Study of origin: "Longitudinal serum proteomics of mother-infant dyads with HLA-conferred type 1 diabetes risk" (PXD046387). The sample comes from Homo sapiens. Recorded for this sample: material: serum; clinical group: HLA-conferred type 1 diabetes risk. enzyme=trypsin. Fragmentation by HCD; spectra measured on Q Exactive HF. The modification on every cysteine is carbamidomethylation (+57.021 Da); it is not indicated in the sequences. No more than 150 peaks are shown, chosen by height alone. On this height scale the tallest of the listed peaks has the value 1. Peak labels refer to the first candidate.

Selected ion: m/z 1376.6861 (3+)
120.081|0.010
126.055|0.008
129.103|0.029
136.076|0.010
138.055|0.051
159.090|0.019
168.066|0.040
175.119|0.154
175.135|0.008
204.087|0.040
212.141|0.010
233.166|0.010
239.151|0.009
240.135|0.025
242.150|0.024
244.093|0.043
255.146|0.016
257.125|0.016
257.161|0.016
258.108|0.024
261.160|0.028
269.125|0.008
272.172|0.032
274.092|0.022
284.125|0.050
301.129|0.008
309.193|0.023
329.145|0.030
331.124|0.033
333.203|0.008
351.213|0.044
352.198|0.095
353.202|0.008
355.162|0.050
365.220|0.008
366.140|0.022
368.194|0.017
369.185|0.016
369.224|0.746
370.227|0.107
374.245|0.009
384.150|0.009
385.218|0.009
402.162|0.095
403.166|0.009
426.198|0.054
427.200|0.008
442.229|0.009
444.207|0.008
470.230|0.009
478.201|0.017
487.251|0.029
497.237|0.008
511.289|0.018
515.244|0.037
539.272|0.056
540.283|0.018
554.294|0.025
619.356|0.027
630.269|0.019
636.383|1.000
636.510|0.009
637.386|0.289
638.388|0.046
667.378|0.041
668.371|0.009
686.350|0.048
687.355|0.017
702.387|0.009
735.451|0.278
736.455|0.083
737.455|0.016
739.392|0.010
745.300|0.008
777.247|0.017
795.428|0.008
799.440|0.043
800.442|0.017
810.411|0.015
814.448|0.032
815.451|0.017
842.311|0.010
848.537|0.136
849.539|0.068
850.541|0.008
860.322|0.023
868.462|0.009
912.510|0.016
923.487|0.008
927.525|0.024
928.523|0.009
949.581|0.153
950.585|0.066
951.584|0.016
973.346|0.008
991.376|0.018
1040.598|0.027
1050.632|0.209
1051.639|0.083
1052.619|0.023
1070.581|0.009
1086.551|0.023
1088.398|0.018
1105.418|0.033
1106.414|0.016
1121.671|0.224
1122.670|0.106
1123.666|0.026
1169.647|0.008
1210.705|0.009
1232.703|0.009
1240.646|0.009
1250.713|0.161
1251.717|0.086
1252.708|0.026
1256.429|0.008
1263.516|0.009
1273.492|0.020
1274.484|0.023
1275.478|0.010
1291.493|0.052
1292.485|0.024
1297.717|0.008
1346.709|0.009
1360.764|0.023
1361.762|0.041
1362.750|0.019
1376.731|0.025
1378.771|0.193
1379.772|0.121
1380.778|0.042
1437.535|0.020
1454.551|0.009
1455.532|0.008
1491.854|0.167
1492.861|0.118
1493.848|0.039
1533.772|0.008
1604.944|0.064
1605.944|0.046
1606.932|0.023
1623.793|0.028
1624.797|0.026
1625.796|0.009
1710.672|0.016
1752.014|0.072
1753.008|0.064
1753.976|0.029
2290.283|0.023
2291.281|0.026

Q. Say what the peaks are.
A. 120.081 Imm-F, 136.076 Imm-Y, 159.090 Imm-W, 175.119 y1, 233.166 internal-IF-28, 242.150 internal-IQ, 244.093 internal-QD, 255.146 y2-17, 257.125 internal-QQ, 257.161 internal-QK, 258.108 internal-QE, 261.160 internal-IF, 269.125 b3-18, 272.172 y2, 284.125 internal-PGE, 301.129 internal-NW, 329.145 internal-QEA, 331.124 internal-SQD, 351.213 y3-18, 352.198 y3-17, 353.202 y3-17 M+1, 355.162 internal-PGEA, 365.220 internal-PGIP, 369.224 y3, 370.227 y3 M+1, 374.245 internal-IFI, 384.150 b4-18, 385.218 internal-QQK, 402.162 b4, 403.166 b4 M+1, 426.198 internal-PGEAA, 427.200 internal-PGEAA M+1, 442.229 internal-IQEA, 444.207 internal-SQDI, 487.251 a5, 497.237 b5-18, 515.244 b5, 619.356 y6-17, 630.269 b6, 636.383 y6, 637.386 y6 M+1, 638.388 y6 M+2, 735.451 y7, 736.455 y7 M+1, 737.455 y7 M+2, 745.300 b7, 842.311 b8-18, 848.537 y8, 849.539 y8 M+1, 850.541 y8 M+2, 860.322 b8, 949.581 y9, 950.585 y9 M+1, 951.584 y9 M+2, 991.376 b9, 1050.632 y10, 1051.639 y10 M+1, 1105.418 b10, 1106.414 b10 M+1, 1121.671 y11, 1122.670 y11 M+1, 1123.666 y11 M+2, 1232.703 y12-18, 1250.713 y12, 1251.717 y12 M+1, 1291.493 b11, 1292.485 b11 M+1, 1360.764 y13-18, 1378.771 y13, 1379.772 y13 M+1, 1380.778 y13 M+2, 1437.535 b12-17, 1454.551 b12, 1491.854 y14, 1492.861 y14 M+1, 1604.944 y15, 1605.944 y15 M+1, 1710.672 b14, 1752.014 y16, 1753.008 y16 M+1, 2290.283 y22, 2291.281 y22 M+1

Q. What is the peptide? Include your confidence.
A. ASQDIDDDMNWYQQKPGEAAIFIIQEATTLVPGIPPR (prob. 99%)

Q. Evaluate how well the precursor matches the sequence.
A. Theory gives m/z 1376.6843; the error is then +1.3 ppm.